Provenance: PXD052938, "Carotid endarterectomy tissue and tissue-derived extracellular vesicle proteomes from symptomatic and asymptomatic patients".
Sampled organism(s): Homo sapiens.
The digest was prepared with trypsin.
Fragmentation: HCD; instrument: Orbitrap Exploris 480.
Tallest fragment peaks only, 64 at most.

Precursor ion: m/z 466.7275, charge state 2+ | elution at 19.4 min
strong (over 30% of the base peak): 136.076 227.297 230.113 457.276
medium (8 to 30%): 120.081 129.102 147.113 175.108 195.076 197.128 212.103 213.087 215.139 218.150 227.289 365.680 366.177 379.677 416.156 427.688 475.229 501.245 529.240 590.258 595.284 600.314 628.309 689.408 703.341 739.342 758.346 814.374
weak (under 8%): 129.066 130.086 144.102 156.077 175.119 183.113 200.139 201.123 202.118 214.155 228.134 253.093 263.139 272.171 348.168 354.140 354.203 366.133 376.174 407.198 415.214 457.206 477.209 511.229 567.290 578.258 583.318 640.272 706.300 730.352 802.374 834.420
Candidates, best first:
1. TQIDHYVG: 99%
Formula: C41H61N11O14
Calculated monoisotopic mass: 931.4399 Da
Precursor mass error: +0.5 ppm
Bond coverage: 5 of 7
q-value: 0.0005
Source protein: Reticulon-3 (RTN3, O95197)
Peptide ends: one end was not made by the enzyme
Stretches of unproven order: T1-Q2, V7-G8
Peaks accounted for: 136.076: imm Y, 175.108: y2, 202.118: a2, 212.103: b2-H2O, 213.087: b2-NH3, 230.113: b2, 366.177: int. IDH, 379.677: b6²⁺, 407.198: y7-H2O²⁺, 416.156: int. DHY, 475.229: y4, 529.240: int. IDHY, 567.290: a5, 578.258: b5-NH3, 590.258: y5, 595.284: b5, 703.341: y6, 730.352: a6, 758.346: b6, 814.374: y7-NH3